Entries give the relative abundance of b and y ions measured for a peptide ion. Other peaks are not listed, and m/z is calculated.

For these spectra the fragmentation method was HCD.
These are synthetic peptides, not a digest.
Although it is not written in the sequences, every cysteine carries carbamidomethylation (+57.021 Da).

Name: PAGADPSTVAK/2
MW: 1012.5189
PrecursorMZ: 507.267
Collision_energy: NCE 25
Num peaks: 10
147.113 26 y1+
169.097 83 b2+
218.150 19 y2+
226.119 18 b3+
297.156 24 b4+
412.183 61 b5+
602.351 95 y6+
717.378 28 y7+
845.436 100 y9+
916.473 60 y10+

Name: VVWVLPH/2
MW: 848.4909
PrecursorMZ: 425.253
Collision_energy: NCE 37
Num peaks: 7
156.077 62 y1+
199.144 9 b2+
253.130 100 y2+
366.214 9 y3+
385.223 3 b3+
465.282 4 y4+
651.361 2 y5+

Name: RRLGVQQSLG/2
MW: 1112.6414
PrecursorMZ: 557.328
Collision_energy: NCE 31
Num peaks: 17
189.123 35 y2+
276.155 12 y3+
291.695 3 b5++
313.210 9 b2+
355.725 32 b6++
404.214 8 y4+
419.754 44 b7++
426.294 6 b3+
463.270 100 b8++
519.812 73 b9++
532.273 6 y5+
582.383 9 b5+
710.442 12 b6+
801.446 4 y8+
838.501 10 b7+
925.533 4 b8+
957.548 11 y9+

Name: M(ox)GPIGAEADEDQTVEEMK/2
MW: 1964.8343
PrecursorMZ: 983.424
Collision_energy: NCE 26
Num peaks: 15
278.153 14 y2+
415.201 13 b4+
536.238 29 y4+
543.260 15 b6+
635.307 10 y5+
736.355 18 y6+
743.339 11 b8+
864.413 17 y7+
881.396 100 y16++
1108.483 26 y9+
1223.510 30 y10+
1294.547 49 y11+
1423.589 54 y12+
1494.626 30 y13+
1551.648 98 y14+

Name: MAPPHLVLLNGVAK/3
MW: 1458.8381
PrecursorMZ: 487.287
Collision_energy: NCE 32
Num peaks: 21
147.113 11 y1+
203.085 18 b2+
218.150 13 y2+
267.628 3 b5++
317.218 2 y3+
324.170 2 b6++
374.240 7 y4+
488.283 13 y5+
532.335 28 y10++
534.249 1 b5+
580.861 23 y11++
601.367 14 y6+
629.388 100 y12++
647.333 2 b6+
664.906 15 y13++
714.451 23 y7+
813.519 22 y8+
926.603 15 y9+
1063.662 7 y10+
1143.634 1 b11+
1160.715 12 y11+

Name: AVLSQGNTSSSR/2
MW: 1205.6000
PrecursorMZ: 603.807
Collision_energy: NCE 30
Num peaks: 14
171.113 65 b2+
175.119 9 y1+
262.151 4 y2+
284.197 24 b3+
349.183 4 y3+
371.229 13 b4+
418.696 15 y8++
436.215 14 y4+
537.263 11 y5+
651.306 14 y6+
708.327 85 y7+
836.386 43 y8+
923.418 100 y9+
1036.502 38 y10+

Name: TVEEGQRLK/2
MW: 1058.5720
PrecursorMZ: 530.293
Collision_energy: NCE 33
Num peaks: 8
147.113 13 y1+
201.123 34 b2+
330.166 5 b3+
430.235 21 y7++
479.769 12 y8++
601.378 28 y5+
730.421 30 y6+
859.463 100 y7+

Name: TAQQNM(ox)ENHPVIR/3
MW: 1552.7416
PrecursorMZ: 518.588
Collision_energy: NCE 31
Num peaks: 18
173.092 70 b2+
175.119 27 y1+
242.666 14 y4++
288.203 5 y2+
301.151 16 b3+
368.217 15 y6++
387.271 4 y3+
432.738 14 y7++
484.324 100 y4+
506.256 29 y8++
563.277 73 y9++
621.383 14 y5+
627.306 68 y10++
691.336 53 y11++
726.854 14 y12++
735.426 10 y6+
864.469 6 y7+
1125.547 5 y9+

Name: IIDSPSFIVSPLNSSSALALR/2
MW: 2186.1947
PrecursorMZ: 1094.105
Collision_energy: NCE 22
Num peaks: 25
175.119 10 y1+
227.175 4 b2+
288.203 8 y2+
342.202 4 b3+
359.240 14 y3+
429.234 11 b4+
472.324 3 y4+
526.287 5 b5+
613.319 10 b6+
717.425 4 y7+
760.388 31 b7+
787.949 3 y15++
804.457 10 y8+
873.472 39 b8+
879.991 45 y17++
918.500 7 y9+
923.507 17 y18++
972.540 56 b9+
981.021 11 y19++
1059.572 27 b10+
1128.637 71 y11+
1215.669 100 y12+
1314.738 68 y13+
1427.822 23 y14+
1574.890 12 y15+

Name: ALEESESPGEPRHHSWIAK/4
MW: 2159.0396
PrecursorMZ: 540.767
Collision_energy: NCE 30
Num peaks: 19
147.113 8 y1+
185.128 37 b2+
218.150 4 y2+
314.171 8 b3+
331.234 3 y3+
371.206 4 y6++
377.877 2 y9+++
443.214 3 b4+
472.249 35 y12+++
501.260 22 y13+++
566.312 27 y9++
573.285 5 y15+++
616.299 3 y16+++
648.306 7 b17+++
659.344 17 y11++
707.871 100 y12++
751.387 50 y13++
815.908 11 y14++
859.424 28 y15++